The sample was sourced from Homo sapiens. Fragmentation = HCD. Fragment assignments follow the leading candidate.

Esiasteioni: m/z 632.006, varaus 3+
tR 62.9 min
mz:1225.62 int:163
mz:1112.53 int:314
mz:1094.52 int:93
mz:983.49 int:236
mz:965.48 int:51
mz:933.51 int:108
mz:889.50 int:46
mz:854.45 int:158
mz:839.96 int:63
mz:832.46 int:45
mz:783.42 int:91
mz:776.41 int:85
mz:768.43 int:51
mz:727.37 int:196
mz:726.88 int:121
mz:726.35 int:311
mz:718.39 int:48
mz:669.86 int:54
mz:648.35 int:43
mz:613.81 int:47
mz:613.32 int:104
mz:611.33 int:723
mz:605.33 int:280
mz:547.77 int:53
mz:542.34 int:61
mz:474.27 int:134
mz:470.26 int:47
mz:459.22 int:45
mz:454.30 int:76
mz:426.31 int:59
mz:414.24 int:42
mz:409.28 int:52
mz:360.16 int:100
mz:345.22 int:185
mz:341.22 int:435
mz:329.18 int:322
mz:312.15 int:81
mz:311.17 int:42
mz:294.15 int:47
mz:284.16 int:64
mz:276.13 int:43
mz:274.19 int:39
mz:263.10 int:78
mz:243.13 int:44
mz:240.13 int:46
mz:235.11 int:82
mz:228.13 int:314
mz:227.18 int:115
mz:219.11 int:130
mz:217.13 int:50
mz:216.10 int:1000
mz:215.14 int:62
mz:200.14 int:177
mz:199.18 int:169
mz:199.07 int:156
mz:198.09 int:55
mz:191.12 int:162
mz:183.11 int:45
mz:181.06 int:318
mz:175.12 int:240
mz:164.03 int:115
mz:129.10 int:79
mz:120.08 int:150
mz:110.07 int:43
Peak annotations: 110.07 is imm. H, 175.12 is y1, 198.09 is b2-H2O, 199.07 is b2-NH3, 199.18 is internal-LI-CO, 200.14 is internal-IN-CO, 215.14 is internal-LE-CO, 216.10 is b2, 227.18 is internal-LI, 228.13 is internal-IN, 243.13 is internal-LE, 274.19 is y2, 311.17 is b3-H2O, 312.15 is b3-NH3, 329.18 is b3, 341.22 is internal-LIN, 345.22 is y3, 454.30 is internal-LINL, 470.26 is internal-NLLE, 474.27 is y4, 547.77 is y9-H2O++, 611.33 is y5, 613.32 is y10++, 669.86 is y11++, 726.35 is y6, 726.88 is y12++, 783.42 is y13++, 839.96 is y14++, 854.45 is y7, 965.48 is y8-H2O, 983.49 is y8, 1094.52 is y9-H2O, 1112.53 is y9, 1225.62 is y10
Ranked matches:
1. SQLINLLEEKDHEAVR (confidence 99%)
Modified residues: none
Formula: C81H136N24O28
Theoretical neutral mass: 1892.9956 Da
Share of listed intensity explained: 70%
Protein's organism: Homo sapiens
Stretches of unproven order: S1-Q2